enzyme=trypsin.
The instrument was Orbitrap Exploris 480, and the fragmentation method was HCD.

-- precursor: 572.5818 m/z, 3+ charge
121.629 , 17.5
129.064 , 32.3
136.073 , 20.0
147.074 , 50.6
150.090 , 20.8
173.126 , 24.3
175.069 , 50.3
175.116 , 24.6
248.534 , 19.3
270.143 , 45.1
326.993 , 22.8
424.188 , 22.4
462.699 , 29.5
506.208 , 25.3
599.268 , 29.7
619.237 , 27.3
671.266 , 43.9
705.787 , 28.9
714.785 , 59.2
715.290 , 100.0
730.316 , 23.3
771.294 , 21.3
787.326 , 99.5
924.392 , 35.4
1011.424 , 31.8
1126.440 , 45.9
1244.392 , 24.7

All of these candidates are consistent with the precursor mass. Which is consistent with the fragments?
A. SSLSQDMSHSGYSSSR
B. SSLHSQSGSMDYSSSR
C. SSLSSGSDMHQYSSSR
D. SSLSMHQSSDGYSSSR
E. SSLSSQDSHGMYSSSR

Choose E, SSLSSQDSHGMYSSSR. Looking at matched b and y ions, we get 5 for A, 4 for B, 5 for C, 5 for D and 11 for E.

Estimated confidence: 99%
Fragment assignments: 175.116 = y1, 599.268 = y5, 730.316 = y6, 787.326 = y7, 924.392 = y8, 462.699 = y8++, 1011.424 = y9, 506.208 = y9++, 1126.440 = y10, 671.266 = y12++, 714.785 = y13++, 175.069 = b2, 771.294 = b15++, 619.237 = y11-NH3++, 705.787 = y13-H2O++, 270.143 = b3-H2O, 147.074 = a2, 136.073 = immonium Y, 715.290 = y13++ isotope